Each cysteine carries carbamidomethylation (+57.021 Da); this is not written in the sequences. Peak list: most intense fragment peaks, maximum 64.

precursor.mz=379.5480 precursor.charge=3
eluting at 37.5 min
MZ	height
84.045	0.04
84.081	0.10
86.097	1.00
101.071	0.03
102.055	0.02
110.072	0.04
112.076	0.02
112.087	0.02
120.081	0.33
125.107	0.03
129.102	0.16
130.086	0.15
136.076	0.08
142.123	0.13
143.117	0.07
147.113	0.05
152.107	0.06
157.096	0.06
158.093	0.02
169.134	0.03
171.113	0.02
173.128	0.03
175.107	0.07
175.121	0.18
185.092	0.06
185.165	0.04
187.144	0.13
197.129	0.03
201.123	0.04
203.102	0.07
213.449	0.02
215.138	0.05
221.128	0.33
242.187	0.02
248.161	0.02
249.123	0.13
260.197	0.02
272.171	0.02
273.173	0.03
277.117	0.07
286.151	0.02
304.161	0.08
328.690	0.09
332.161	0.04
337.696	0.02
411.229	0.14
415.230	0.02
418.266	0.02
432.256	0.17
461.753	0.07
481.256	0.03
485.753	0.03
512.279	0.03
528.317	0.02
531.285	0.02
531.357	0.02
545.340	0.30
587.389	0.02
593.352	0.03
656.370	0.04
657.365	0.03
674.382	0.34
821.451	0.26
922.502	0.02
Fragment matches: y1+ +R = 175.12, y6+ = 674.38, y6++ = 337.70, y7+ +F = 821.45, y7++ = 411.23, y8+ +T = 922.50, y8++ = 461.75, b2+ +TI = 215.14, y1-NH3+ = 158.09, y6-H2O+ = 656.37, y6-NH3+ = 657.37, y6-H2O++ = 328.69, b2-H2O+ = 197.13, a2+ = 187.14, int. TF-CO = 221.13, int. TF = 249.12, immonium L/I = 86.10, immonium R-NH3 = 112.09, immonium F = 120.08
Peptide: TITFGTIDLR
Confidence in the match: 0.90
PTMs: none
Calculated mass: 1135.6237 Da
Error: -1.4 ppm
Share of listed intensity explained: 57%
Bond coverage: 4 of 9
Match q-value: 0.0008
Taxon: Dreissena polymorpha
Residues the ladder does not order: T1-I2, G5-L9

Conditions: The sample under study is from Dreissena polymorpha. The proteins had been digested by trypsin. The spectra were recorded on Q Exactive.